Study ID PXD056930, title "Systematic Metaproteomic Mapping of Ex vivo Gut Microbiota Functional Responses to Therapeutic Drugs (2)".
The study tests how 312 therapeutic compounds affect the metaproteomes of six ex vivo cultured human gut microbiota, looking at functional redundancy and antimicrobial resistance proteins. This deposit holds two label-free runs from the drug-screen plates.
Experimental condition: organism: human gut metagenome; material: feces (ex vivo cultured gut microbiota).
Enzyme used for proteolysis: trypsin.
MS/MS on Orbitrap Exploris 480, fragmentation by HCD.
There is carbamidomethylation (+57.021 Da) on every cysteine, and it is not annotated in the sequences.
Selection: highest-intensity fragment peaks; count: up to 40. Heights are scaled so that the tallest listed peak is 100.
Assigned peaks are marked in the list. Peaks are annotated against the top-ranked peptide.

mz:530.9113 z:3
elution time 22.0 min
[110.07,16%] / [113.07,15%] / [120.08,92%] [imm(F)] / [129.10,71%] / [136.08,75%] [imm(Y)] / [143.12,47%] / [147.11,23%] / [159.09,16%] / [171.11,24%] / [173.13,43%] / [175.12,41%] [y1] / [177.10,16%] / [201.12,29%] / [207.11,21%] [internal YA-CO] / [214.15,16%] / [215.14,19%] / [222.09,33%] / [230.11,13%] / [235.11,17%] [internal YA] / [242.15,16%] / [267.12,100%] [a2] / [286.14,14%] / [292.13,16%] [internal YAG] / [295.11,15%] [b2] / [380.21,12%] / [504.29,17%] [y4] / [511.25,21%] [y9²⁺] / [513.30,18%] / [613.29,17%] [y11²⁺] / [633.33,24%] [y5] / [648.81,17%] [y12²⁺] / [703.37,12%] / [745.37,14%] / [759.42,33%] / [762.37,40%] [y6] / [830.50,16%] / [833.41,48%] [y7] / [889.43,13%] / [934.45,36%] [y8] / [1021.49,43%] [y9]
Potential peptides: {"MYAGFSTAEESNKR": 0.99}
Chemical formula: C67H103N19O24S
Precursor error: -1.5 ppm
Share of listed intensity explained: 55%
Cleavages seen: 9 of 13
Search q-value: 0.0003
Measured neutral mass: 1589.712 Da